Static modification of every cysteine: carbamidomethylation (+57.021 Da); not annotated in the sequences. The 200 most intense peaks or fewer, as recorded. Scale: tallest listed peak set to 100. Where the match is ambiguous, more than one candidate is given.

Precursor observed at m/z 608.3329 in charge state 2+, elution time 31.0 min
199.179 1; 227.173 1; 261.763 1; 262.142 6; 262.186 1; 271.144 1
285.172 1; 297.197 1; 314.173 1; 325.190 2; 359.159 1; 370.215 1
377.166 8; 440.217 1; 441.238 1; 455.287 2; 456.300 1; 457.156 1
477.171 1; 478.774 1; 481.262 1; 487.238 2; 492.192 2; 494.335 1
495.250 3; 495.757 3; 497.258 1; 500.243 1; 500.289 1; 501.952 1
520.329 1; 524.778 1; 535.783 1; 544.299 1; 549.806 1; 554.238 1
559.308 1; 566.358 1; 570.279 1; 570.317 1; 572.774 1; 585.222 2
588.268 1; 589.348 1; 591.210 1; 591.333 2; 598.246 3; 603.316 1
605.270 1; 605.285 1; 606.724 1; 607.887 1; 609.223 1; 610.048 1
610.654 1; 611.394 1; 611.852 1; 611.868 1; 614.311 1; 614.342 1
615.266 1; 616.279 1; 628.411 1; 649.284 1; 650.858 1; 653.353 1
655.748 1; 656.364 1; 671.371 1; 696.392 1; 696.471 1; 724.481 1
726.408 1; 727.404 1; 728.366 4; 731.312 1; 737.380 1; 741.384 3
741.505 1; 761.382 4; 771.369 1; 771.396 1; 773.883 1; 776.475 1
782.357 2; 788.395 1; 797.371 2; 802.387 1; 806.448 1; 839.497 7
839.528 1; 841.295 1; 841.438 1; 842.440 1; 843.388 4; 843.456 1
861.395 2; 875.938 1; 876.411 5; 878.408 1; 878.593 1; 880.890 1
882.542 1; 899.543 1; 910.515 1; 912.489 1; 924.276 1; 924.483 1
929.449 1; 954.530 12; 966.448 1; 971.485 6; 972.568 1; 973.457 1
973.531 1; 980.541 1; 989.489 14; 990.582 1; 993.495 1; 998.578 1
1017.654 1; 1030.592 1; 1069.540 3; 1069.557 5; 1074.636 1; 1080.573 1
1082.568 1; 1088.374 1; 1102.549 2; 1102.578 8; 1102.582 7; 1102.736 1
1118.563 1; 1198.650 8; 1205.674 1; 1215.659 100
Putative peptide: LILDRLDDDK (confidence 99%)
Modified residues: none | Molecular formula: C52H90N14O19 | Monoisotopic mass: 1214.6507 Da | Precursor mass error: +0.5 ppm | Explained intensity: 59% | Cleavages seen: 9 of 9 | Source protein: Ribosomal silencing factor RsfS (rsfS, A0A0H3CCI2) | Organism: Caulobacter vibrioides | Neutral mass: 1214.651 Da | Residues whose order the peaks leave open: none
Fragment matches: p at 1215.659, y8 at 989.489, b8 at 954.530, y3 at 377.166, y9 at 1102.578, b7 at 839.497, y8-H2O at 971.485, y2 at 262.142, y7 at 876.411, b9 at 1069.557, y6 at 761.382, y8^2+ at 495.250, y4 at 492.192, b4 at 455.287, y5 at 605.270, y3-H2O at 359.159, b2 at 227.173, b5-H2O^2+ at 297.197, int. DRLD at 500.243, a2 at 199.179, b5 at 611.394, b6 at 724.481

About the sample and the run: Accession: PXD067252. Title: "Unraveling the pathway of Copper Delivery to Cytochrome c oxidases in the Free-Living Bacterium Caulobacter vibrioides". The sample material stems from Caulobacter vibrioides NA1000. The sample: strain: NA1000; material: whole cells. Digestion protease: trypsin. MS/MS acquired on timsTOF Pro.